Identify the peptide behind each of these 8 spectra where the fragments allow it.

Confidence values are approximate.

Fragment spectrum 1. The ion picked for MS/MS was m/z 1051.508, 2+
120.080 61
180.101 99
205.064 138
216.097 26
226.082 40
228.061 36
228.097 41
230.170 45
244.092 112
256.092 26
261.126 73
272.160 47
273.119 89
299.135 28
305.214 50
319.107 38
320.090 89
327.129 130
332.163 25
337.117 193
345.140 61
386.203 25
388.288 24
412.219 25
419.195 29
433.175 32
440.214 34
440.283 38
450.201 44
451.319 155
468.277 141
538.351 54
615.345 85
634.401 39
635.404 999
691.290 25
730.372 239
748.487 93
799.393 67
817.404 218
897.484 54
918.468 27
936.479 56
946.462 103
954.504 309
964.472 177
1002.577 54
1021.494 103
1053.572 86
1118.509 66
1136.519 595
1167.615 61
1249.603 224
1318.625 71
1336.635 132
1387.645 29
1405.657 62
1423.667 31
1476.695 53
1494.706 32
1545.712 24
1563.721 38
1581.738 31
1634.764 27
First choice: NETLGGTC[+45.9877]LNVGC[+45.9877]IPSK[+304.2071], 0.90
Marked peaks: a2 (216.097); b2-18 (226.082); b2 (244.092); internal TLG (272.160); whole tag (305.214); b3-18 (327.129); b3 (345.140); b4-18 (440.214); y1 (451.319); y2 (538.351); y3 (635.404); y4 (748.487); y5 (897.484); y6 (954.504); y7 (1053.572); y8 (1167.615)

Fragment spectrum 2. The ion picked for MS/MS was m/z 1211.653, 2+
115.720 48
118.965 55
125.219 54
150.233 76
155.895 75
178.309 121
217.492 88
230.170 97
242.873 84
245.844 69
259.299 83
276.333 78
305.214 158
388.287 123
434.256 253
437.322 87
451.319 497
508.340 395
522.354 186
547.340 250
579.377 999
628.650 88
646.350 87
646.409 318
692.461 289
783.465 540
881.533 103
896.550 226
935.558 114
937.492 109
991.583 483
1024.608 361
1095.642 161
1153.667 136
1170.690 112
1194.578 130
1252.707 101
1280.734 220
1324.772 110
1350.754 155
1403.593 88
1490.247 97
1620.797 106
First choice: [+304.2071]-EIVHIQAGQC[+45.9877]GNQIGAK[+304.2071] isolated at M+2, 0.40; [+304.2071]-EIVHLQAGQC[+45.9877]GNQIGAK[+304.2071] isolated at M+2, 0.40; [+304.2071]-EIVHIQAGQC[+45.9877]GNQ[+0.9840]IGAK[+304.2071] isolated at M+1, 0.05; [+304.2071]-EIVHIQAGQC[+45.9877]GN[+0.9840]QIGAK[+304.2071] isolated at M+1, 0.05
Marked peaks (first sequence): whole tag (305.214); b1 (434.256); y1 (451.319); y2 (522.354); b2 (547.340); y3 (579.377); b3 (646.409); y4 (692.461); b4 (783.465); b5 (896.550); y15^2 (937.492); y7 (991.583); b6 (1024.608); b7 (1095.642); b9 (1280.734); y13-17 (1620.797)

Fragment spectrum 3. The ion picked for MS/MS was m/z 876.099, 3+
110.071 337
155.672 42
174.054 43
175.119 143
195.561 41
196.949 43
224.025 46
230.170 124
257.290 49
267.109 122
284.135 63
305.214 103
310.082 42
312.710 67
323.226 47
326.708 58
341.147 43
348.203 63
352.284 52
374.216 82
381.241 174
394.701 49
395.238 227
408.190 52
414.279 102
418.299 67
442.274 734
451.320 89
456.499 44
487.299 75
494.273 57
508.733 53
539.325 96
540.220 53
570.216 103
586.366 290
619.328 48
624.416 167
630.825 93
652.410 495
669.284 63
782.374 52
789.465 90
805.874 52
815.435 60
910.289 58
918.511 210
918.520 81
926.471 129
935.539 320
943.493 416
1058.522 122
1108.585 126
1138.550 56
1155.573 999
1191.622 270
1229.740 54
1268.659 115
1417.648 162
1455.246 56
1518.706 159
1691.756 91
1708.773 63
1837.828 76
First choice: [+304.2071]-HPLHEW[+3.9949]TC[+45.9877]LPDQNDVIQAR, 0.40
Marked peaks: Imm-H (110.071); y1 (175.119); internal HE (267.109); whole tag (305.214); b3^2 (326.708); internal PDQ (341.147); internal PLH (348.203); y3 (374.216); b4^2 (395.238); a1 (414.279); b1 (442.274); y4 (487.299); b2 (539.325); internal PDQND (570.216); y5 (586.366); a3 (624.416); b3 (652.410); internal PDQNDV (669.284); b4 (789.465); y7 (815.435); b5 (918.511); y8-17 (926.471); y8 (943.493); y9 (1058.522); b6 (1108.585); y10-17 (1138.550); y10 (1155.573); b7-18 (1191.622); y11 (1268.659); y12 (1417.648); y13 (1518.706); y14-17 (1691.756); y14 (1708.773); y15 (1837.828)

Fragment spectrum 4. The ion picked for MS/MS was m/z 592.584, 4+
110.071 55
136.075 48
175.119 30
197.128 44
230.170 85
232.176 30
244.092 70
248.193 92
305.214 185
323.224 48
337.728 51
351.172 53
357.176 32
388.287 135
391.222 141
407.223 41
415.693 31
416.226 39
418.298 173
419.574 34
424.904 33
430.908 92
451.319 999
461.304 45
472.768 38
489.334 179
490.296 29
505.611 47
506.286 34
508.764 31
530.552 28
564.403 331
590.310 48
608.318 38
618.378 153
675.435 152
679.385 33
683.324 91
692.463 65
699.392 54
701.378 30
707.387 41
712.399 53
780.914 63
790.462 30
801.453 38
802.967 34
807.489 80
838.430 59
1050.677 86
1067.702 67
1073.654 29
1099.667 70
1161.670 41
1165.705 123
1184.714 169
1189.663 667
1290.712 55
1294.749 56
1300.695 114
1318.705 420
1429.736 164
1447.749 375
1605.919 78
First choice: [TMTpro]-IAEK[TMTpro]DEEIDQLK[TMTpro] with an aluminium ion in place of three protons (+23.958 Da) (unlocalised), 0.90
Marked peaks: internal DQ (244.092); whole tag (305.214); internal IDQ (357.176); b1 (418.298); y1 (451.319); b2 (489.334); y2 (564.403); b3 (618.378); y3-17 (675.435); y3 (692.463); b8^2 (780.914); y4-17 (790.462); y4 (807.489); b9^2 (838.430); b4 (1050.677); a5 (1161.670); b5 (1189.663); a6 (1290.712); b6-18 (1300.695); b6 (1318.705); b7-18 (1429.736); b7 (1447.749)

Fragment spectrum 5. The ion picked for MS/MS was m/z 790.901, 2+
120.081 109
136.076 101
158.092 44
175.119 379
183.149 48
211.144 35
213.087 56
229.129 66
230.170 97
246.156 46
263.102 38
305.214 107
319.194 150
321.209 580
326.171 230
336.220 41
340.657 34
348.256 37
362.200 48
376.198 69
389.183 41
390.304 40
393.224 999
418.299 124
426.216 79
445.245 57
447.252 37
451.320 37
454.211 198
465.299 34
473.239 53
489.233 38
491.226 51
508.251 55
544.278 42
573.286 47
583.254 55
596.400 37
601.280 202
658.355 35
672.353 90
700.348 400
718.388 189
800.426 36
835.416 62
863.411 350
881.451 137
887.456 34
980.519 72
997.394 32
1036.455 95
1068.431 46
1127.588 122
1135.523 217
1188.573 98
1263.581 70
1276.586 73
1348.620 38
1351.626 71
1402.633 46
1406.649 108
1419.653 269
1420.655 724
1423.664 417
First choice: [+304.2071]-C[+45.9877]FVYPLDFAR, 0.90
Marked peaks: Imm-F (120.081); Imm-Y (136.076); y1-17 (158.092); y1 (175.119); internal PL-28 (183.149); internal PL (211.144); y2-17 (229.129); y2 (246.156); internal DF (263.102); whole tag (305.214); internal PLD (326.171); y3-17 (376.198); y3 (393.224); a1 (426.216); b1 (454.211); internal PLDF (473.239); internal YPLD (489.233); y4-17 (491.226); y4 (508.251); internal PLDFA (544.278); a2 (573.286); b2 (601.280); a3 (672.353); b3 (700.348); y6 (718.388); a4 (835.416); b4 (863.411); y7 (881.451); y8 (980.519); y9 (1127.588); b7 (1188.573)

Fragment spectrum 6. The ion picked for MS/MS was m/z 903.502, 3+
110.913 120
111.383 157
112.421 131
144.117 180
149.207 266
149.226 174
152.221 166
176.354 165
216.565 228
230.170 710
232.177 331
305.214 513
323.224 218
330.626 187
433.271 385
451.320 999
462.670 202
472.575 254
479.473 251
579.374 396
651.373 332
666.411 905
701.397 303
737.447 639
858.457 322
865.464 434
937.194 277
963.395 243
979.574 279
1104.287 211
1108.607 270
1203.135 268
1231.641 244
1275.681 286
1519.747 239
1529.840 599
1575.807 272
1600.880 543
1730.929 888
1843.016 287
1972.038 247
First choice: [TMTpro]-QK[TMTpro]YE[Methyl]ETQAELEASQK[TMTpro], 0.45; [TMTpro]-QK[TMTpro]YEE[Methyl]TQAELEASQK[TMTpro], 0.45
The fragments leave the site open.
Marked peaks (first sequence): whole tag (305.214); b1 (433.271); y1 (451.320); y2 (579.374); y3 (666.411); b6^2 (701.397); y4 (737.447); b9^2 (865.464); y6 (979.574); y7 (1108.607); b7 (1529.840); b8 (1600.880); b10 (1843.016); b11 (1972.038)

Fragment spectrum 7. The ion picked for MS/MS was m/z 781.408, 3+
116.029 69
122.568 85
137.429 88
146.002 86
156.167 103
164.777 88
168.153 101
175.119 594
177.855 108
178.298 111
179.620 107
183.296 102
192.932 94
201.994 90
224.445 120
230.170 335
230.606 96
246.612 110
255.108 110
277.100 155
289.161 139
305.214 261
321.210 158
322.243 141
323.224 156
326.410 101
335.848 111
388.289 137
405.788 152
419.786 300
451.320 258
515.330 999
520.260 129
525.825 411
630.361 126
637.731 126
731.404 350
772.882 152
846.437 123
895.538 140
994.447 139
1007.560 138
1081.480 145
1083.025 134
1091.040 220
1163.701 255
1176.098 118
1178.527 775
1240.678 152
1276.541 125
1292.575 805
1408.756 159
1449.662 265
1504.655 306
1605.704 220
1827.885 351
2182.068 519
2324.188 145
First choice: [+304.2071]-K[+304.2071]TPN[+0.9840]NPSC[+45.9877]NTDLINR, 0.90
Marked peaks: y1 (175.119); y2 (289.161); whole tag (305.214); b2^2 (419.786); y4 (515.330); b4^2 (525.825); y5 (630.361); y6 (731.404); y8 (994.447); y9 (1081.480); y10 (1178.527); y11 (1292.575); y13 (1504.655); y14 (1605.704); b11 (1827.885)

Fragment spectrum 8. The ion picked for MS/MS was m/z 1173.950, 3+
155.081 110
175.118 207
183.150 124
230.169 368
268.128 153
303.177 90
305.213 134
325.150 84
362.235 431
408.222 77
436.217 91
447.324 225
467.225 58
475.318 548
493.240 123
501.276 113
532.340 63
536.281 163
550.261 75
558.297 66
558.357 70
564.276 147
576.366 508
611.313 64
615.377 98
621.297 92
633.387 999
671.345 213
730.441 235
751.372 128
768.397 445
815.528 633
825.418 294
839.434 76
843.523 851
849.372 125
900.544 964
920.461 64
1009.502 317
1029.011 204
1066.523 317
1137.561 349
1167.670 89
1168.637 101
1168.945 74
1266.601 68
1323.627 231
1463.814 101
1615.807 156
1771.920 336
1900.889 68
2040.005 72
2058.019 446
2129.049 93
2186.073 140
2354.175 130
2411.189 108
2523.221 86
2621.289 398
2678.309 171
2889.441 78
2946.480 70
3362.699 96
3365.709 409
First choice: [TMTpro]-GLTGPIGPP[Oxidation]GP[Oxidation]AGAP[Oxidation]GDK[TMTpro]GEAGPSGPP[Oxidation]GPTGAR, 0.25
Marked peaks: internal GP (155.081); y1 (175.118); internal GPP[Oxidation] (268.128); y3 (303.177); whole tag (305.213); internal GPP[Oxidation]G (325.150); b1 (362.235); a2 (447.324); b2 (475.318); y5 (501.276); y6 (558.297); b3-18 (558.357); b3 (576.366); b4-18 (615.377); b4 (633.387); y7 (671.345); b5 (730.441); y8-17 (751.372); y8 (768.397); a6 (815.528); y9 (825.418); b6 (843.523); b7 (900.544); y11 (1009.502); y12 (1066.523); y13 (1137.561); b10 (1167.670); y14 (1266.601); y15 (1323.627); y25 (2523.221)

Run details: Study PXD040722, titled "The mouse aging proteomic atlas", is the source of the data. The sample was prepared from Mus musculus. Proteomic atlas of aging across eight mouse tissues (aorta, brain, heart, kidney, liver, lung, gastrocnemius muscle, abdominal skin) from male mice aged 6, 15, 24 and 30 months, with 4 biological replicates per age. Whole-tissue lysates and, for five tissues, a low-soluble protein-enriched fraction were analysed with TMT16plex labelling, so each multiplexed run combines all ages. Digestion was done with trypsin. Instrument used: Orbitrap Fusion Lumos.